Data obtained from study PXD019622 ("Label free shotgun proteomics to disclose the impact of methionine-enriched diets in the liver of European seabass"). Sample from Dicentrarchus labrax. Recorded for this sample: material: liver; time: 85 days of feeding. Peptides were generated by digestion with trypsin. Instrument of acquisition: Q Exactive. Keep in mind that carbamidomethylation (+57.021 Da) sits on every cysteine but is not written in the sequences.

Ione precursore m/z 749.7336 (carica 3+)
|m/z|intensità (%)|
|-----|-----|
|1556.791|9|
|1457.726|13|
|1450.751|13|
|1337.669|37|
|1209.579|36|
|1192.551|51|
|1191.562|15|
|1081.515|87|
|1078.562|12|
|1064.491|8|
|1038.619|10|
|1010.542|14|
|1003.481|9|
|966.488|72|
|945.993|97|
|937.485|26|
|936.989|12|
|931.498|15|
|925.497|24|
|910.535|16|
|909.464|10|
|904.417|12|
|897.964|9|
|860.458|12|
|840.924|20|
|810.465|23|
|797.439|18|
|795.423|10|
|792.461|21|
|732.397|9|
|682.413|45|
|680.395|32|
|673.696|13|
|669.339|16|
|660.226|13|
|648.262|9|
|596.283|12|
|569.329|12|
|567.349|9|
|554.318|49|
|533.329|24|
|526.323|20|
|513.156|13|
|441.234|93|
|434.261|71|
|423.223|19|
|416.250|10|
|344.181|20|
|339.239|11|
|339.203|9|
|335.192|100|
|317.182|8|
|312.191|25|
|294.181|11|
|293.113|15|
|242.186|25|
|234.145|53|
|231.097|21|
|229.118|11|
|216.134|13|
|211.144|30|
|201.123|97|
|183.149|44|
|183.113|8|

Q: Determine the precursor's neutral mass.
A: Computed: 2246.179 Da. Method: (m/z − 1.00728) × 3.

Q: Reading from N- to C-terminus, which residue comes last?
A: Lysine, written K.

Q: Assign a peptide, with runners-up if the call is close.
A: DIKPITEIKQN[Deamidated]GNDFVVTSK (prob. 0.99)

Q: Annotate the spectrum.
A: y2 +SK = 234.145, y3 +T = 335.192, y4 +V = 434.261, y5 +V = 533.329, y6 +F = 680.395, y7 +D = 795.423, y8 +N = 909.464, y9 +G = 966.488, y10 +N[Deamidated] = 1081.515, y11 +Q = 1209.579, y12 +K = 1337.669, y12 2+ = 669.339, y13 +I = 1450.751, y15 2+ +TE = 840.924, y17 2+ +PI = 945.993, y18 3+ +K = 673.696, b2 +DI = 229.118, b5 +KPI = 567.349, b7 +TE = 797.439, b9 +IK = 1038.619, y2-H2O = 216.134, y3-H2O = 317.182, y4-H2O = 416.250, y10-NH3 = 1064.491, y11-H2O = 1191.562, y11-NH3 = 1192.551, y11-H2O 2+ = 596.283, y17-H2O 2+ = 936.989, y17-NH3 2+ = 937.485, b3-H2O = 339.203, a2 = 201.123, int(PI-CO) = 183.149, int(PI) = 211.144, int(TE) = 231.097, int(IK) = 242.186, int(PIT-H2O) = 294.181, int(PIT) = 312.191, int(IKP) = 339.239, int(ITE) = 344.181, int(PITE) = 441.234, int(PITEI) = 554.318, int(PITEIK) = 682.413